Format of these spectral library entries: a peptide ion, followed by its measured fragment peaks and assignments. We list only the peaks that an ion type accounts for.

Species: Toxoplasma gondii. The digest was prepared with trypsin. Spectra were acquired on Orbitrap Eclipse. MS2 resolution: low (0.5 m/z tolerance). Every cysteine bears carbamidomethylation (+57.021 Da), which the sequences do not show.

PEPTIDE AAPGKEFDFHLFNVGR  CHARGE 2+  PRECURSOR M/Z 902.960
175.16 2 [y1]
232.18 5 [y2]
331.31 3 [y3]
445.31 4 [y4]
554.37 3 [b6]
592.39 8 [y5]
593.32 4 [y5 isotope]
626.64 2 [y10 2+]
705.49 8 [y6]
706.56 4 [y6 isotope]
755.18 7 [y12 2+]
783.67 7 [y13 2+]
832.27 100 [y14 2+]
842.53 9 [y7]
843.49 5 [y7 isotope]
989.63 14 [y8]
990.66 10 [y8 isotope]
1104.70 8 [y9]
1105.68 5 [y9 isotope]
1251.76 11 [y10]
1252.72 10 [y10 isotope]
1380.82 12 [y11]
1381.85 9 [y11 isotope]
1565.93 3 [y13]
1566.90 3 [y13 isotope]
How sure: almost certain

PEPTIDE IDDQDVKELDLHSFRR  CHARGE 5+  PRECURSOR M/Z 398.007
110.06 59 [immonium H]
120.04 64 [immonium F]
175.17 83 [y1]
201.18 51 [a2]
229.08 28 [b2]
351.89 60 [y5 2+]
466.01 64 [y7 2+]
522.51 69 [y8 2+]
565.44 100 [y4]
566.40 35 [y4 isotope]
587.01 88 [y9 2+ or y14 3+]
651.09 64 [y10 2+]
How sure: almost certain

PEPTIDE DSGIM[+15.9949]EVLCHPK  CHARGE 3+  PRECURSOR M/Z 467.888
109.99 63 [immonium H]
129.14 49 [y1-H2O]
147.10 45 [y1]
175.12 100 [a2]
185.05 67 [b2-H2O]
203.06 22 [b2]
242.11 18 [b3-H2O]
244.11 63 [y2]
260.08 18 [b3]
381.30 49 [y3]
515.52 47 [y8 2+]
541.27 49 [y4]
542.29 18 [y4 isotope]
649.22 30 [b6]
654.41 78 [y5]
655.37 29 [y5 isotope]
753.53 41 [y6]
882.58 31 [y7]
How sure: almost certain

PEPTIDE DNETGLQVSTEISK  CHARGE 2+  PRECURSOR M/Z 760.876
129.15 52 [y1-H2O]
147.12 46 [y1]
212.11 24 [b2-H2O]
213.00 28 [b2-NH3]
216.18 17 [y2-H2O]
230.11 75 [b2]
234.13 32 [y2]
342.19 25 [b3-NH3]
347.21 26 [y3]
359.09 41 [b3]
443.16 18 [b4-NH3]
460.24 19 [b4]
517.28 20 [b5]
577.37 32 [y5]
613.30 21 [b6-NH3]
664.44 100 [y6]
665.41 29 [y6 isotope]
751.72 55 [precursor-H2O 2+]
763.46 80 [y7]
764.53 49 [y7 isotope]
874.49 32 [y8-NH3]
891.59 74 [y8]
892.56 31 [y8 isotope]
1004.67 18 [y9]
1061.74 77 [y10]
1062.66 42 [y10 isotope]
1162.75 58 [y11]
1291.82 19 [y12]
How sure: almost certain

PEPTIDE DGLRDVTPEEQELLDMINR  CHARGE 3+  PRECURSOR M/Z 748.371
175.17 7 [y1]
258.14 14 [a3]
272.17 6 [y2-NH3]
289.22 16 [y2]
402.26 13 [y3]
403.28 4 [y3 isotope]
442.26 6 [b4]
492.36 5 [b9 2+]
533.35 37 [y4]
534.37 10 [y4 isotope]
557.10 20 [b10 2+]
621.08 20 [b11 2+]
648.36 73 [y5]
649.40 27 [y5 isotope]
656.38 18 [b6]
657.36 5 [b6 isotope]
685.52 33 [b12 2+]
729.43 8 [a7]
739.48 19 [b7-H2O]
743.83 10 [y12 2+]
757.48 100 [b7]
758.47 35 [b7 isotope]
761.48 75 [y6]
762.52 30 [y6 isotope]
794.54 5 [y13 2+]
857.51 4 [y7-NH3]
874.57 46 [y7]
875.55 20 [y7 isotope]
983.57 36 [b9]
984.55 11 [b9 isotope]
1003.59 32 [y8]
1004.71 16 [y8 isotope]
1112.69 26 [b10]
1113.62 19 [b10 isotope]
1131.68 10 [y9]
1132.70 6 [y9 isotope]
1240.65 9 [b11]
1241.71 6 [b11 isotope]
1260.74 6 [y10]
1369.76 12 [b12]
1370.74 10 [b12 isotope]
How sure: almost certain

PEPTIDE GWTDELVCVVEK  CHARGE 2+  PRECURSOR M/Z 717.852
147.16 29 [y1]
159.08 17 [immonium W]
216.14 63 [a2]
244.11 100 [b2]
276.17 26 [y2]
345.17 21 [b3]
375.25 32 [y3]
474.36 20 [y4]
488.34 18 [y8 2+]
571.37 18 [b5-H2O]
589.42 22 [b5]
617.33 20 [y5-NH3]
634.46 72 [y5]
635.49 34 [y5 isotope]
689.57 21 [y11 2+]
733.46 83 [y6]
734.41 33 [y6 isotope]
846.56 55 [y7]
847.55 27 [y7 isotope]
975.64 39 [y8]
1090.58 47 [y9]
1091.77 31 [y9 isotope]
1191.75 54 [y10]
1192.76 38 [y10 isotope]
How sure: almost certain